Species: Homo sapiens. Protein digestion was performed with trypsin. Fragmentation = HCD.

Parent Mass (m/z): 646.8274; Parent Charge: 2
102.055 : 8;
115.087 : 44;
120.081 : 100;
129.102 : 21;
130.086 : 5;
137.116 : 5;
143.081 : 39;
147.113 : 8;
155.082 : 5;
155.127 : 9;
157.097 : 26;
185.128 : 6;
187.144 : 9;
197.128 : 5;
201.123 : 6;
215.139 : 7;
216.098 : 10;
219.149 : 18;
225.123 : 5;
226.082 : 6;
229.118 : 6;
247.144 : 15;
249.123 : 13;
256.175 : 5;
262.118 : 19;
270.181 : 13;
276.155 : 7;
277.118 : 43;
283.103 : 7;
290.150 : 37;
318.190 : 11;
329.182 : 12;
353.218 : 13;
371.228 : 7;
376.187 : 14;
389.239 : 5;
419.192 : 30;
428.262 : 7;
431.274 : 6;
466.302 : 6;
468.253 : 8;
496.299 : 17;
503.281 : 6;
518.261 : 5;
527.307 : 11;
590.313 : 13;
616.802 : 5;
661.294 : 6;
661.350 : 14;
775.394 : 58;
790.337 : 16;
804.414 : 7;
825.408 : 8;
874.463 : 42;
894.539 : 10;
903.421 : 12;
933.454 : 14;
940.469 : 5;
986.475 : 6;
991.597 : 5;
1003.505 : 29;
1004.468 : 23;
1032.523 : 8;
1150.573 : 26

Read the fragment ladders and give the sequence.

Precursor m/z 646.8274, charge 2+, neutral mass 1291.640 Da.

Starting from water plus a proton (19.018), the y series reads from the C-terminus:
y1 147.113: +128.095 = K
y2 276.155: +129.042 = E
y3 389.239: +113.084 = L/I
y4 503.281: +114.042 = N
y5 590.313: +87.032 = S
y6 661.350: +71.037 = A
y7 775.394: +114.044 = N
y8 874.463: +99.069 = V
y9 1003.505: +129.042 = E
y10 1150.573: +147.068 = F
Delta (MH+ - last y): 142.07 = tentatively A + A

Starting from a proton (1.007), the b series reads from the N-terminus:
b ion 143.081: +142.074 = tentatively A + A
b ion 290.150: +147.069 = F
b ion 419.192: +129.042 = E
b ion 518.261: +99.069 = V

These steps get as far as <gap 142.074>FEVNASNLEK, leaving the gaps open. Read L as L or I.

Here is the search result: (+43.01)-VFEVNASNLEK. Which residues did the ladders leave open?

142.074 = (+43.01)-V (calculated 142.074)
Total: 1291.641 Da calculated, 1291.640 Da from the precursor.

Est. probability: 99%
Peaks accounted for: 120.08 [Imm-F]; 775.39 [y7]; 115.09 [a1]; 277.12 [internal FE]; 874.46 [y8]; 143.08 [b1]; 290.15 [b2]; 419.19 [b3]; 1003.51 [y9]; 1150.57 [y10]; 129.10 [y1-H2O]; 376.19 [internal FEV]; 661.35 [y6]; 249.12 [internal FE-CO]; 590.31 [y5]; 147.11 [y1]; 102.06 [Imm-E]; 371.23 [y3-H2O]; 276.16 [y2]; 503.28 [y4]; 201.12 [internal EV-CO]; 229.12 [internal EV]; 986.48 [y9-NH3]; 389.24 [y3]; 130.09 [y1-NH3]; 518.26 [b4]